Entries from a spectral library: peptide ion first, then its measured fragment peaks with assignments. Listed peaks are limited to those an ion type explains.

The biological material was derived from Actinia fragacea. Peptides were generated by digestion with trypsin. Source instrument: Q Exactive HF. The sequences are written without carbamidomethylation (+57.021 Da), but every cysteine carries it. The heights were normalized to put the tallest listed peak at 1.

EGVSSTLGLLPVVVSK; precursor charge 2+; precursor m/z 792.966
<pre>
129.102;0.31 [y1-H2O]
147.112;0.20 [y1]
187.071;0.35 [b2]
234.144;0.16 [y2]
268.128;0.11 [b3-H2O]
286.139;0.20 [b3]
296.196;0.26 [PVV internal]
333.213;0.35 [y3]
355.160;0.35 [b4-H2O]
373.169;0.11 [b4]
432.280;0.23 [y4]
442.191;0.11 [b5-H2O]
628.399;1.00 [y6]
713.340;0.14 [b8-H2O]
741.481;0.36 [y7]
854.567;0.20 [y8]
911.588;0.98 [y9]
957.507;0.13 [b10]
1024.669;0.39 [y10]
1125.721;0.29 [y11]
1212.748;0.21 [y12]
1299.773;0.19 [y13]
</pre>
Conf.: 0.99